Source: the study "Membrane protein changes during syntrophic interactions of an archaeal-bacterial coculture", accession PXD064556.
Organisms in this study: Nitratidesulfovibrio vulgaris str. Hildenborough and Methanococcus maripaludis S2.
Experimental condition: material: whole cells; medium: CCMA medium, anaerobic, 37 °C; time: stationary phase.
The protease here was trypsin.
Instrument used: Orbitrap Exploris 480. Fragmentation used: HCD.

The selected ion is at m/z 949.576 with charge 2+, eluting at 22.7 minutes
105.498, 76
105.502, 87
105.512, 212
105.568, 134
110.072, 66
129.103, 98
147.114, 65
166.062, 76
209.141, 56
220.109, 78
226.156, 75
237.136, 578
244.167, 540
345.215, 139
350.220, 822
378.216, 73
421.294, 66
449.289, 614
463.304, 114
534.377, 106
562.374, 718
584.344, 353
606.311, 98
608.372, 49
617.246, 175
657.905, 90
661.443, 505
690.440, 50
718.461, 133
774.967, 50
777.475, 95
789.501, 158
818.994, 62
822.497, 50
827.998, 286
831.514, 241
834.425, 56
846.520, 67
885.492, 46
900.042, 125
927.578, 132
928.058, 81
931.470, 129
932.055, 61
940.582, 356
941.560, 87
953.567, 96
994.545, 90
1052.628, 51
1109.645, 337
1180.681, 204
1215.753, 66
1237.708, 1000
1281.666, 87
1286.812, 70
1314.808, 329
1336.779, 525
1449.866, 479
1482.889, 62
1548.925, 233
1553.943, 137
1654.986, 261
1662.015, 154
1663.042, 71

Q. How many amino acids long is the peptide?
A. 19 residues.

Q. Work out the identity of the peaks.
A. y1 +K (147.114) | y2 +P (244.167) | y3 +T (345.215) | y6 +PAA (584.344) | y9 +NRV (953.567) | y10 +V (1052.628) | y11 +G (1109.645) | y12 +A (1180.681) | y13 +G (1237.708) | y14 +V (1336.779) | y15 +L (1449.866) | y16 +V (1548.925) | y16^2 (774.967) | y17 +L (1662.015) | y17^2 (831.514) | y18^2 +H (900.042) | b2 +VH (237.136) | b3 +L (350.220) | b4 +V (449.289) | b5 +L (562.374) | b6 +V (661.443) | b7 +G (718.461) | b8 +A (789.501) | b9 +G (846.520) | b12^2 +VNR (608.372) | b13 +V (1314.808) | b13^2 (657.905) | b15 +PA (1482.889) | b16 +A (1553.943) | b16^2 (777.475) | b17 +T (1654.986) | b17^2 (827.998) | y1-18 (129.103) | y2-18 (226.156) | b10-18 (927.578) | b17-18^2 (818.994) | a2 (209.141) | a4 (421.294) | a5 (534.377) | a13 (1286.812) | int(HLVL) (463.304) | imm. H (110.072)

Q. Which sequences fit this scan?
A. VHLVLVGAGVNRVPAATPK (0.99)

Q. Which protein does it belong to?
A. Conserved domain protein (DVU_0354, Q72F60, Nitratidesulfovibrio vulgaris), residues 192 to 210.

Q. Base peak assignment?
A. m/z 1237.708 corresponds to y13, i.e. the last 13 residues (GAGVNRVPAATPK), charge 1+.

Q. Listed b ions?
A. b2, b3, b4, b5, b6, b7, b8, b9, b12, b13, b15, b16 and b17.

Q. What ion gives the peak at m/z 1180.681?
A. m/z 1180.681, ion y12, the last 12 residues (AGVNRVPAATPK), charge 1+.